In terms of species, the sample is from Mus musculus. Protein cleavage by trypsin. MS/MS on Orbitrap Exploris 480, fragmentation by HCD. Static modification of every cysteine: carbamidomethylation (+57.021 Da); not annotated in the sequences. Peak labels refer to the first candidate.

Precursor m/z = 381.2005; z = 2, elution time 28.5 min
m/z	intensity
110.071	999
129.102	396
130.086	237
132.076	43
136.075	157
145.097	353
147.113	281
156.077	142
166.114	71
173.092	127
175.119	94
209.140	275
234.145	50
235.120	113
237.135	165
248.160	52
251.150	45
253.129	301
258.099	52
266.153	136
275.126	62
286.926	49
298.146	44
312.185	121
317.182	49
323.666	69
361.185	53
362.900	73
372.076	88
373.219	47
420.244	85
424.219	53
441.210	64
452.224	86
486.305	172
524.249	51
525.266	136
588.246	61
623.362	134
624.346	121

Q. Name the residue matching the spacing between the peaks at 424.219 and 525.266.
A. The spacing of 101.047 matches threonine (T), whose residue mass is 101.048.

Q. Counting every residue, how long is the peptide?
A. Length: 7 residues.

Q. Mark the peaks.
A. 147.113 = y1, 424.219 = y4, 525.266 = y5, 237.135 = b2, 452.224 = b5, 129.102 = y1-H2O, 130.086 = y1-NH3, 209.140 = a2, 110.071 = imm H, 136.075 = imm Y

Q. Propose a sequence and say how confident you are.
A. HVTGGYK - high

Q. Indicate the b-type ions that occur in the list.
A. b2 and b5.

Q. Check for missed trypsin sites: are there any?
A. Missed cleavages: none.